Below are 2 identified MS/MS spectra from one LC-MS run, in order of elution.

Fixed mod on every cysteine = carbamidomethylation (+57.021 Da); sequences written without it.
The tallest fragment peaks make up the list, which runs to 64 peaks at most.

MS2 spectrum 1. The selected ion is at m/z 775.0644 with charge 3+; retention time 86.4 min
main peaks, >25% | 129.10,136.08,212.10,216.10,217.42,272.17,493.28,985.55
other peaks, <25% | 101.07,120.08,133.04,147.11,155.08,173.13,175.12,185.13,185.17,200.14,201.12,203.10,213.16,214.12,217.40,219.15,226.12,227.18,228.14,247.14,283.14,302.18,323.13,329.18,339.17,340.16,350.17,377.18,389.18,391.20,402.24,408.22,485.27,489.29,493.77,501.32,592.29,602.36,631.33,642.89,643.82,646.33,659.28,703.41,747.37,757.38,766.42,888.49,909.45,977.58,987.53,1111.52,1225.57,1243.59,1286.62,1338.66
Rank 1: NGPALGGLSCSPNLPGQTTVQVR [highly likely]
Modified residues: only the fixed ones
Monoisotopic mass: 2322.1750 Da
Annotated peaks:
- Imm-Q, 101.07
- Imm-C(cam), 133.04
- y1, 175.12
- internal-GPA, 226.12
- internal-LGG, 228.14
- internal-PGQ, 283.14
- b4-NH3, 323.13
- internal-TVQ, 329.18
- b4, 340.16
- y3, 402.24
- y9^2, 493.28
- y4, 501.32
- y5, 602.36
- y6, 703.41
- y8, 888.49
- y9, 985.55
- b12, 1111.52
- b13, 1225.57
- b14, 1338.66

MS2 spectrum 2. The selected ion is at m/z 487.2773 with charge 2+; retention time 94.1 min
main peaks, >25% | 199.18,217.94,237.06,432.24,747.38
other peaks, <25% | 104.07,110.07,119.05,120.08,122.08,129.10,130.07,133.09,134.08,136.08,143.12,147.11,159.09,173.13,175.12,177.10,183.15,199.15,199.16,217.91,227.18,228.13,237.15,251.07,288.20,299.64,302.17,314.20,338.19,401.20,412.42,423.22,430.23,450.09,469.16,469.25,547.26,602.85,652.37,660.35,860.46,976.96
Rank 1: IISLDAWR [highly likely]
Modified residues: none
Monoisotopic mass: 972.5393 Da
Annotated peaks:
- Imm-W, 159.09
- y1, 175.12
- a2, 199.18
- b2, 227.18
- b3, 314.20
- y3, 432.24
- y4, 547.26
- y5, 660.35
- y6, 747.38
- y7, 860.46

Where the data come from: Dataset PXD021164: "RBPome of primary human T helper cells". Sample: Homo sapiens. Recorded for this sample: material: CD4+ T helper cells (TH0 culture); treatment: UV crosslinking; extract: oligo-dT RNA interactome capture eluate, RNase treated. The digest was prepared with trypsin. Data were collected with HCD fragmentation on Q Exactive HF.